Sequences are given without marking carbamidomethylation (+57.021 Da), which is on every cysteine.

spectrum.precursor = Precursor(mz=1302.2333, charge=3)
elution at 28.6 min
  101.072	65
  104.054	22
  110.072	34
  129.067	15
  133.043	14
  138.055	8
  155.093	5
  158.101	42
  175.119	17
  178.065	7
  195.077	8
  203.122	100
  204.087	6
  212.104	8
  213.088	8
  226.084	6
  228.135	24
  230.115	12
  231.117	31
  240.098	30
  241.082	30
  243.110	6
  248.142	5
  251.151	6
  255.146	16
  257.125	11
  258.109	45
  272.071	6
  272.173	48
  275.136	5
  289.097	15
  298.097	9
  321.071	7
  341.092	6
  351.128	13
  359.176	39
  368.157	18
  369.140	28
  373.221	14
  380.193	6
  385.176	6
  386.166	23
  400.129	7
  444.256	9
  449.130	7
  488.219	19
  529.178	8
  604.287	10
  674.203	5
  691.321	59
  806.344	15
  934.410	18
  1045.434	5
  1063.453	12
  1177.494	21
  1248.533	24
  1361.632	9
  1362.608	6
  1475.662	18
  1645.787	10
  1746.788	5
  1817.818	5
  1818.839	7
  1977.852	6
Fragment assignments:
175.119 y1
272.173 y2
373.221 y3
444.256 y4
604.287 y5
691.321 y6
806.344 y7
934.410 y8
1063.453 y9
1177.494 y10
1248.533 y11
1361.632 y12
1475.662 y13
1645.787 y15
1746.788 y16
1977.852 y18
231.117 b2
359.176 b3
488.219 b4
255.146 y2-NH3
1045.434 y9-H2O
203.122 a2
212.104 internal ATG-H2O
228.135 internal VQ
230.115 internal ATG
240.098 internal QE-H2O
243.110 internal QN
251.151 internal LH
258.109 internal QE
289.097 internal QC
298.097 internal HC
321.071 internal CC
368.157 internal QEQ-H2O
380.193 internal ELH
386.166 internal QEQ
449.130 internal QCC
101.072 Q immonium
104.054 M immonium
110.072 H immonium
133.043 C(cam) immonium
Plausible peptides:
#1 MVQEQCCQNQLEELHCATGINLANEQDSCATPR [99%]
Monoisotopic mass: 3903.6703 Da; Precursor mass error: +2.0 ppm; Cleavages seen: 19 of 32; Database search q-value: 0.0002; Order taken from the database: M1-V2, Q5-H15, C16-A17, G19-I20

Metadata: The protease here was trypsin. The peptide ions were fragmented by HCD; the mass spectrometer was Q Exactive.